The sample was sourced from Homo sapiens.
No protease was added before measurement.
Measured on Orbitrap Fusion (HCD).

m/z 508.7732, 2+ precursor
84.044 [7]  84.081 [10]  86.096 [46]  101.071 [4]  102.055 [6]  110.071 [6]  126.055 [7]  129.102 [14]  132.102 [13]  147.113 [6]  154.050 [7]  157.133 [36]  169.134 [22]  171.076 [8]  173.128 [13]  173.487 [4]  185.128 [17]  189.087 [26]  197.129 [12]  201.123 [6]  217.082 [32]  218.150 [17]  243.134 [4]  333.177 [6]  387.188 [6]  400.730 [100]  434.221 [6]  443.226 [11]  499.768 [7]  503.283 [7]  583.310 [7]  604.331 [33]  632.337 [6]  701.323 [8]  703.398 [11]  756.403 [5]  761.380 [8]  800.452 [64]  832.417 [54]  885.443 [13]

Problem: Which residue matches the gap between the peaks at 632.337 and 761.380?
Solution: Gap 129.043: glutamate (E), residue mass 129.043.

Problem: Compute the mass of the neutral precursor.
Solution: The neutral mass is 1015.532 Da, from (m/z − 1.00728) × 2.

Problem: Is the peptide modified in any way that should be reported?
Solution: None to report.

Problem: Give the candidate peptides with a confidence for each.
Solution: ALAERQSEL
ID confidence: good, 95%
Other contenders: none

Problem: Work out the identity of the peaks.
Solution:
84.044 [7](imm E-H2O)  84.081 [10](unassigned)  86.096 [46](imm L/I)  101.071 [4](imm Q)  102.055 [6](imm E)  110.071 [6](unassigned)  126.055 [7](unassigned)  129.102 [14](unassigned)  132.102 [13](y1)  147.113 [6](unassigned)  154.050 [7](unassigned)  157.133 [36](a2)  169.134 [22](unassigned)  171.076 [8](unassigned)  173.128 [13](unassigned)  173.487 [4](unassigned)  185.128 [17](b2)  189.087 [26](unassigned)  197.129 [12](unassigned)  201.123 [6](unassigned)  217.082 [32](unassigned)  218.150 [17](unassigned)  243.134 [4](y2-H2O)  333.177 [6](unassigned)  387.188 [6](unassigned)  400.730 [100](unassigned)  434.221 [6](b8-H2O++)  443.226 [11](b8++)  499.768 [7](precursor-H2O++)  503.283 [7](unassigned)  583.310 [7](unassigned)  604.331 [33](unassigned)  632.337 [6](y5)  701.323 [8](unassigned)  703.398 [11](unassigned)  756.403 [5](b7)  761.380 [8](y6)  800.452 [64](unassigned)  832.417 [54](y7)  885.443 [13](b8)

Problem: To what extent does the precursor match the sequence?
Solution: Against the calculated m/z of 508.7722, the error is +2.0 ppm.

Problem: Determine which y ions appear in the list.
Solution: y1, y5, y6 and y7.